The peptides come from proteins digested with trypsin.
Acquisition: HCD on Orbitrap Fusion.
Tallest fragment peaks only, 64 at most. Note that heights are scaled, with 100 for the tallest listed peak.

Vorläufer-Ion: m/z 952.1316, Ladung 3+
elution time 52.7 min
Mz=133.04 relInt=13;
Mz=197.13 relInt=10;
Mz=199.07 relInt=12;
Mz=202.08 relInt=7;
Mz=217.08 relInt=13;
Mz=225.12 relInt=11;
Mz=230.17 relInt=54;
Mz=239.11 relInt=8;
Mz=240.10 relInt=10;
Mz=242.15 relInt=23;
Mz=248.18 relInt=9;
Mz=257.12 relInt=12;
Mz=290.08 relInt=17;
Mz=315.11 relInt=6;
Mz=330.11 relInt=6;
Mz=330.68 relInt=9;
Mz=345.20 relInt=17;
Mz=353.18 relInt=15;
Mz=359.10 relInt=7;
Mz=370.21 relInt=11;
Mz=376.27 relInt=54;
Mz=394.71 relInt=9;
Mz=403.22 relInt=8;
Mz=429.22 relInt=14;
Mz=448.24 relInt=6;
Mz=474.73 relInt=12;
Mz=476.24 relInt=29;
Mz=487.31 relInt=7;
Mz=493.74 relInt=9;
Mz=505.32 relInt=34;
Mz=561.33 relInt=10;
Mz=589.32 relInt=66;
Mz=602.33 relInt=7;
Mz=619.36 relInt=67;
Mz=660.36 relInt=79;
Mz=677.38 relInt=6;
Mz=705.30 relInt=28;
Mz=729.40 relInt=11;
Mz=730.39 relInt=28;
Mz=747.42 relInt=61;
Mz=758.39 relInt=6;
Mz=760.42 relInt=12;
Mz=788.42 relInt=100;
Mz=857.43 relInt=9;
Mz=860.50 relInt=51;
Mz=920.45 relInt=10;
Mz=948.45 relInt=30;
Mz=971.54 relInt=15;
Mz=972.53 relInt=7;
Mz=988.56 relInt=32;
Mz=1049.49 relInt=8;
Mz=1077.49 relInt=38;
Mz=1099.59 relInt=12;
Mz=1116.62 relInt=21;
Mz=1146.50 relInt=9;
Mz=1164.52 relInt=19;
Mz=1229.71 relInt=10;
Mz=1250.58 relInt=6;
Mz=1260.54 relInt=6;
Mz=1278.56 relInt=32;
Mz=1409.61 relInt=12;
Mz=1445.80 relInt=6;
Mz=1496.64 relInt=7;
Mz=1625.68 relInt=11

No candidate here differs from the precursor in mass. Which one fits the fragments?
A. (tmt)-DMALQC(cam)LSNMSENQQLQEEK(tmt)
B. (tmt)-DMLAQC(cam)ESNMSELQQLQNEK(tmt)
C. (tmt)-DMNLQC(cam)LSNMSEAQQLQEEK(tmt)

B, namely (tmt)-DMLAQC(cam)ESNMSELQQLQNEK(tmt).

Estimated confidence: very strong
Fragment annotation: 376.27 = y(1); 505.32 = y(2); 619.36 = y(3); 747.42 = y(4); 860.50 = y(5); 988.56 = y(6); 1116.62 = y(7); 1229.71 = y(8); 345.20 = b(1); 476.24 = b(2); 589.32 = b(3); 660.36 = b(4); 788.42 = b(5); 948.45 = b(6); 1077.49 = b(7); 1164.52 = b(8); 1278.56 = b(9); 1409.61 = b(10); 1496.64 = b(11); 1625.68 = b(12); 487.31 = y(2)-H2O; 602.33 = y(3)-NH3; 729.40 = y(4)-H2O; 730.39 = y(4)-NH3; 971.54 = y(6)-NH3; 1099.59 = y(7)-NH3; 448.24 = a(2); 561.33 = a(3); 760.42 = a(5); 920.45 = a(6); 1049.49 = a(7); 199.07 = ES-H2O internal; 202.08 = SN internal; 217.08 = ES internal; 242.15 = LQ internal; 257.12 = QQ internal; 290.08 = C(cam)E internal; 370.21 = LQQ internal; 133.04 = imm. C(cam); 230.17 = tag ion